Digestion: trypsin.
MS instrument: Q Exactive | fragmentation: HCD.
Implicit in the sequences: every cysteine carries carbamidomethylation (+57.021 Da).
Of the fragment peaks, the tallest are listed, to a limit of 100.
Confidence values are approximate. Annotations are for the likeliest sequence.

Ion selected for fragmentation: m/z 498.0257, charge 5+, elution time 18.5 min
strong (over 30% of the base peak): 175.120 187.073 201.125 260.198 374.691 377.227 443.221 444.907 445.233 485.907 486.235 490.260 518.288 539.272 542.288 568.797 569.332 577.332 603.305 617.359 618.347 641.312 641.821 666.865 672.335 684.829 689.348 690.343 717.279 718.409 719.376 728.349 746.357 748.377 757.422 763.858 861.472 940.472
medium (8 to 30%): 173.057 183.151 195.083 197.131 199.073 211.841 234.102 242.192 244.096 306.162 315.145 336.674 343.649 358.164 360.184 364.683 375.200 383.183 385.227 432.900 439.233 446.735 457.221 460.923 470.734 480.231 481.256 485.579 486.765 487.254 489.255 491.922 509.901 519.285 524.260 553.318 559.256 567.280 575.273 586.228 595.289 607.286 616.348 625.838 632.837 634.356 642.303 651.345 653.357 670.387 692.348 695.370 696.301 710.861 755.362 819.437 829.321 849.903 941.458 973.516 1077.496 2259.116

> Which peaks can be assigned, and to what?
y13²⁺ = 728.349, y12²⁺ = 684.829, y9²⁺ = 539.272, y5-NH3 = 672.335, y3 = 443.221, y8 = 940.472, y5 = 689.348, y13³⁺ = 485.907, y14²⁺ = 763.858, y4 = 542.288, y11²⁺ = 641.312, y1 = 175.120, b8 = 717.279, y5-NH3²⁺ = 336.674, y8²⁺ = 470.734, y16²⁺ = 849.903, y14-NH3²⁺ = 755.362, y2 = 306.162, internal-AGD = 244.096, y9 = 1077.496

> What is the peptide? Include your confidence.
{"MGGHGYGGAGDASSGFHGGHFVHMR": "high"}

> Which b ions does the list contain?
b8.

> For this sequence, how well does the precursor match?
Referenced to the computed m/z of 498.0183, the error is +14.8 ppm.

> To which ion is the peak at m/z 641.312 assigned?
The annotation at m/z 641.312 is y11²⁺, which stands for the last 11 residues (GFHGGHFVHMR), charge 2+.

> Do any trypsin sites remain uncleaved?
None were missed.